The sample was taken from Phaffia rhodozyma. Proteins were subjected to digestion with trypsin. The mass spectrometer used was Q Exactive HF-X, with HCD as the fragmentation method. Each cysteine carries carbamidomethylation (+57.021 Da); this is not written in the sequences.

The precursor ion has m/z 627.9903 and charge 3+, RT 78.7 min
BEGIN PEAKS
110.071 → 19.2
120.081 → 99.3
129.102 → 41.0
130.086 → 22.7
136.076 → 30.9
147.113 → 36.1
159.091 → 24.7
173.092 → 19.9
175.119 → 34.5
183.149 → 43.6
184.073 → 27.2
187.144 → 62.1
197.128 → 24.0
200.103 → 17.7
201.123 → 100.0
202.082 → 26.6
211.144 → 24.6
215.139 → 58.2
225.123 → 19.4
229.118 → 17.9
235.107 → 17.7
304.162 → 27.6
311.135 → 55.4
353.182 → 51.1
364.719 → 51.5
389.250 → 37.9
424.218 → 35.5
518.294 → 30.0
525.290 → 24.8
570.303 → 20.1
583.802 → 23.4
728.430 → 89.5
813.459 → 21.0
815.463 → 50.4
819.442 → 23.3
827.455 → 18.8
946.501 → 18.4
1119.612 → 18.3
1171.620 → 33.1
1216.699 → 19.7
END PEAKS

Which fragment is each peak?
147.113 [y1 +K] | 389.250 [y2 +K[GG]] | 518.294 [y3 +E] | 728.430 [y5 +PI] | 364.719 [y5^2] | 815.463 [y6 +S] | 946.501 [y7 +M] | 200.103 [b2 +QA] | 129.102 [y1-18] | 130.086 [y1-17] | 311.135 [b3-17] | 424.218 [b4-17] | 570.303 [b5-18] | 120.081 [immonium F]

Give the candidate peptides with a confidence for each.
1. QAQLFFNSMSPIEK[GG]K (0.99)

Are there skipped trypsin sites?
None present.

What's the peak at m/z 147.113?
The identity of the m/z 147.113 peak is y1: the last residue (K), charge 1+.

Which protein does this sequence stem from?
Catalase (A0A0F7SEQ8), residues 466 to 480.